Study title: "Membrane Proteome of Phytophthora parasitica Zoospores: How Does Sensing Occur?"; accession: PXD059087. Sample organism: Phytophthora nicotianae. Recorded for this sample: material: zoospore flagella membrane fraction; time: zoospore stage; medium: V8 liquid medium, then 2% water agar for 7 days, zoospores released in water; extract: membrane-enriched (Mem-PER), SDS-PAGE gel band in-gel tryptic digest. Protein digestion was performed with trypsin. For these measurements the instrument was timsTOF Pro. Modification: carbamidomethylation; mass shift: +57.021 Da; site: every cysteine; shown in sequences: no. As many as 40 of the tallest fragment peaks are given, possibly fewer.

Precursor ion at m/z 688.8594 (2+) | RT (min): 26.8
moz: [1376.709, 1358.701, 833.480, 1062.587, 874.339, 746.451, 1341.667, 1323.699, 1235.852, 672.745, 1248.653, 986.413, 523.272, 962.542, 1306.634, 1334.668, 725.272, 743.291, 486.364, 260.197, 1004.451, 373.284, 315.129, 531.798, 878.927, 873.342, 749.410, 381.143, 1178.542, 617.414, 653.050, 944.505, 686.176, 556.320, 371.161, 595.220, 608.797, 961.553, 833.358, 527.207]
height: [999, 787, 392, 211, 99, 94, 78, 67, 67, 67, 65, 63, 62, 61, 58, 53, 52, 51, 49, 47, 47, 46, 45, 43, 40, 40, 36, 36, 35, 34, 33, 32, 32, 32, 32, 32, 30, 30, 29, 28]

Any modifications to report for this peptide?
No modification to report.

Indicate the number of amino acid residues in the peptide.
12 amino acid residues.

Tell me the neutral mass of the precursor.
The calculation (m/z − 1.00728) × 2 returns 1375.704 Da.

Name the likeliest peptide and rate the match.
QGETQSEMLLLK (confident)

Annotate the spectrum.
1376.71 is prec, 833.48 is y7, 1062.59 is y9, 874.34 is b8-NH3, 746.45 is y6, 1248.65 is y11, 986.41 is b9-H2O, 743.29 is b7-NH3, 486.36 is y4, 260.20 is y2, 1004.45 is b9, 373.28 is y3, 315.13 is b3, 531.80 is y9(2+), 873.34 is b8-H2O, 617.41 is y5, 944.51 is y8-NH3, 961.55 is y8, 527.21 is b5-NH3

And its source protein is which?
Cyclic nucleotide-binding domain-containing protein (AM587_10001915, W2JNG9), residues 43 to 54.

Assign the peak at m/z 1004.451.
m/z 1004.451 corresponds to b9, i.e. the first 9 residues (QGETQSEML), charge 1+.

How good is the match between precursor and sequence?
Calc. m/z 688.8581, error +1.8 ppm.